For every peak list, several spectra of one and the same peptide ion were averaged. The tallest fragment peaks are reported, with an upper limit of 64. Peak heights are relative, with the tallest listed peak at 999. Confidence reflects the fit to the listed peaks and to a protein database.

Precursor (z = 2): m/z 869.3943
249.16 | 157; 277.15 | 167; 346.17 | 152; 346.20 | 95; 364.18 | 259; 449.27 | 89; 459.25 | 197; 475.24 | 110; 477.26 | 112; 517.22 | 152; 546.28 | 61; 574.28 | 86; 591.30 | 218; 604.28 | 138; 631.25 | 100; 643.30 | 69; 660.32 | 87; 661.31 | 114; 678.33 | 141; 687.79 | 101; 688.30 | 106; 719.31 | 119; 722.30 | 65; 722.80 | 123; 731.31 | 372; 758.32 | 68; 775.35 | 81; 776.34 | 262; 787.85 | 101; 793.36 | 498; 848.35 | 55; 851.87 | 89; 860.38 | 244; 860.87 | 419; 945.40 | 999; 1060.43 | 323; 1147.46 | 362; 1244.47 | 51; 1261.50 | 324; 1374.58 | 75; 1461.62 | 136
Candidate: YLSLNSDPEDEEAQK - very strong, 99%
Mods: none
Elemental formula: C73H112N18O31
Calculated mass: 1736.7741 Da
Share of listed intensity explained: 94%
Bond coverage: 12 of 14
Order not fixed by the main ion series: A13-K15
Peak annotations: 249.16 is a2+, 277.15 is b2+, 346.17 is b3-H2O+, 346.20 is y3+, 364.18 is b3+, 449.27 is a4+, 459.25 is b4-H2O+, 475.24 is y4+, 477.26 is b4+, 574.28 is b5-NH3+, 591.30 is b5+, 604.28 is y5+, 631.25 is y11++, 660.32 is b6-H2O+, 661.31 is b6-NH3+, 678.33 is b6+, 687.79 is y12++, 688.30 is y12++ 13C, 719.31 is y6+, 722.30 is y13-H2O++, 722.80 is y13-NH3++, 731.31 is y13++, 775.35 is b7-H2O+, 776.34 is b7-NH3+, 787.85 is y14++, 793.36 is b7+, 848.35 is y7+, 860.38 is prec-H2O++, 860.87 is prec-NH3++, 945.40 is y8+, 1060.43 is y9+, 1147.46 is y10+, 1244.47 is y11-NH3+, 1261.50 is y11+, 1374.58 is y12+, 1461.62 is y13+

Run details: Sample organism: Zea mays. Fragment ions were generated by CID.